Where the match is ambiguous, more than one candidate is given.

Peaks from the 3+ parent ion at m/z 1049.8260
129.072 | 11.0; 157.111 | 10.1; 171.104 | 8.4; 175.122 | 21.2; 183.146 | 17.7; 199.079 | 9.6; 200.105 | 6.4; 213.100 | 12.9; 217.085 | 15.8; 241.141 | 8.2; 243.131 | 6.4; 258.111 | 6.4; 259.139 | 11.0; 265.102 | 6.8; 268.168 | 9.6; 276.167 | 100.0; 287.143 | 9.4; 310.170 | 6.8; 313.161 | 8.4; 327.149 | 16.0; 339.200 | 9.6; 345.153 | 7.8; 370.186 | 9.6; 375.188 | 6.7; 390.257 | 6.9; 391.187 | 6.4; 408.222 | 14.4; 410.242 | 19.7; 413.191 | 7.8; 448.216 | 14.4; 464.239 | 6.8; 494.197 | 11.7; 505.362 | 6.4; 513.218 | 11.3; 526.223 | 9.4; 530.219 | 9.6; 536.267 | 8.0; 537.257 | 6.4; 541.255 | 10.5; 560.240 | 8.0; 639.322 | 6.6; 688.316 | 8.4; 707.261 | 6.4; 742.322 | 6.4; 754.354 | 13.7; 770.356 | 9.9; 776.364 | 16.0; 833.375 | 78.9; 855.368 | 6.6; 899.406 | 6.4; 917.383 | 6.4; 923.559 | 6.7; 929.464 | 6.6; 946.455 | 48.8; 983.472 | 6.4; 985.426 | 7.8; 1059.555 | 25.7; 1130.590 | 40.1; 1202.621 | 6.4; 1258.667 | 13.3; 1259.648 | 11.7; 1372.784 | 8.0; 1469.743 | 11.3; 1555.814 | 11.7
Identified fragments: 175.122: y1+ +R; 276.167: y2+ +T; 391.187: y3+ +D; 448.216: y4+ +G; 776.364: y7+ +AQE; 833.375: y8+ +G; 946.455: y9+ +L; 1059.555: y10+ +I; 1130.590: y11+ +A; 1555.814: y16+; 200.105: b3+ +AGA; 530.219: b6+ +SEN; 855.368: b9+ +PDL; 259.139: y2-NH3+; 560.240: y5-NH3+; 258.111: int(EQ); 268.168: int(PLG); 410.242: int(PLGAA)
Putative IDs:
1) AGASENPDLETYSEQSPLGAAILGAQEGDTR [90%]
PTMs: none; Molecular formula: C131H207N37O53; Monoisotopic mass: 3146.4640 Da; Precursor mass error: -2.5 ppm; Cleavages seen: 13 of 30; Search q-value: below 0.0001; Protein match: Transcription elongation factor GreA (greA, Q8NRQ9); Taxon: Corynebacterium glutamicum; Neutral mass: 3146.456 Da

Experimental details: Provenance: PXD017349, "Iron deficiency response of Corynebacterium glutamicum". The sample was prepared from Corynebacterium glutamicum ATCC 13032. Sample details: strain: ATCC 13032; genotype: wild type; material: cells; medium: glucose minimal medium; time: late exponential phase; treatment: regular iron; dose: 36 µM iron. The proteins had been digested by trypsin. Mass spectrometer used: TripleTOF 6600.